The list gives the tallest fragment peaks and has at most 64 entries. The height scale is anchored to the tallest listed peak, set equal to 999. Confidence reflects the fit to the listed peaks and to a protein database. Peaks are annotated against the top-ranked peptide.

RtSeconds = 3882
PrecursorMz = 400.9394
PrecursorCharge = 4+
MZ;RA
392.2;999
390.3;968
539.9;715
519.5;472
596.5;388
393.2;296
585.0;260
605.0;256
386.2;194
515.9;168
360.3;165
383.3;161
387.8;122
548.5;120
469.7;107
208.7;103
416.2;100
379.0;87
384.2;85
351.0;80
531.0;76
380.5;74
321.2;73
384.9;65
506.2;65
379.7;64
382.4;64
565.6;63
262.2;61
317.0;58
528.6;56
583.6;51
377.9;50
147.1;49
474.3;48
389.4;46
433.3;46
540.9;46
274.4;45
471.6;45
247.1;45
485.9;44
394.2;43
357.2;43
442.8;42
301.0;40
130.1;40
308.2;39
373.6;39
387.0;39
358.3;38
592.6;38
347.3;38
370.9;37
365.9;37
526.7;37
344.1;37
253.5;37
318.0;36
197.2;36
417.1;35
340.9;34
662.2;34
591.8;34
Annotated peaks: 147.1 (y1), 262.2 (y2), 390.3 (y9³⁺), 433.3 (b3), 469.7 (y7²⁺), 506.2 (y4), 519.5 (y8²⁺), 548.5 (b8²⁺), 585.0 (y9²⁺), 605.0 (b9²⁺)
Peptide matches:
  (+43.01)-HHDMVRFELMDK: high, 85%
  anything else: very low, 15%
PTMs: carbamylation on the N-terminus | Calculated monoisotopic mass: 1599.7286 Da | Matched intensity: 30% | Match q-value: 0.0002 | Protein's organism: Bacillus subtilis | Observed mass: 1599.728 Da | Residues the ladder does not order: H1-D3, R6-E8

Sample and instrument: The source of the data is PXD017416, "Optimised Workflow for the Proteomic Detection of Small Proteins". The sample derives from Bacillus subtilis subsp. subtilis str. 168. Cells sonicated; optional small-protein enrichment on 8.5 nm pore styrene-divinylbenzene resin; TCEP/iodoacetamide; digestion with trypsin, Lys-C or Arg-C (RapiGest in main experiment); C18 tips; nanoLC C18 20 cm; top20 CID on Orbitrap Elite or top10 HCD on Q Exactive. The sample: strain: 168 trp+; material: cells; extract: Lys-C digest; method: LTQ Orbitrap Elite, CID. Cleavage enzyme: trypsin. Peptide fragmentation: CID. MS2 resolution: low (0.5 m/z tolerance).